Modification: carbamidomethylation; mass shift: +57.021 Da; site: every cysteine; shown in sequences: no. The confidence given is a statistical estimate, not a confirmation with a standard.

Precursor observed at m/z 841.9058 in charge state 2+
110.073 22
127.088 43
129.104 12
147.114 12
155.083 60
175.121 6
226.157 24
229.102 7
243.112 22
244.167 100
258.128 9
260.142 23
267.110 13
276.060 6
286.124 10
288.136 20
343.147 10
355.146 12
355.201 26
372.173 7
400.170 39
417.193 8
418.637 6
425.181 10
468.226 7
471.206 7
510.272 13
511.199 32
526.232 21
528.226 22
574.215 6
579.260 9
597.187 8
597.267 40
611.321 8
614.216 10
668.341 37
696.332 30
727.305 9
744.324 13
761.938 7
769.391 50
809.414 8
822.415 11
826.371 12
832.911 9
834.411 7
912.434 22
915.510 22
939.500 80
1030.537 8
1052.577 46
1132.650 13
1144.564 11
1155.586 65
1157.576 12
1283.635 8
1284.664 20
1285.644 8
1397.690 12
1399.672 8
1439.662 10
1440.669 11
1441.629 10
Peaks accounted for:
147.114	y1 +K
244.167	y2 +P
510.272	y4 +HE
611.321	y5 +T
668.341	y6 +G
769.391	y7 +T
939.500	y9 +VA
1052.577	y10 +L
229.102	b2 +PM
343.147	b3 +N
471.206	b4 +Q
744.324	b6 +CL
1439.662	b13
129.104	y1-H2O
226.157	y2-H2O
355.201	y3-H2O
822.415	y8-H2O
614.216	b5-NH3
826.371	b7-NH3
832.911	parent-H2O++
425.181	GTHE internal
110.073	imm. H
1440.669	b13 13C
Possible sequences:
1. PMNQCLVATGTHEPK, 99%
Formula: C70H115N21O23S2; Calculated mass: 1681.7916 Da; Precursor error: +3.2 ppm; Intensity explained: 43%; Bonds covered: 11 of 14; Organism: Homo sapiens; Residues whose order the peaks leave open: P1-M2, V7-A8, H12-E13

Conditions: Sample source (organism): Homo sapiens. Fragmentation: HCD.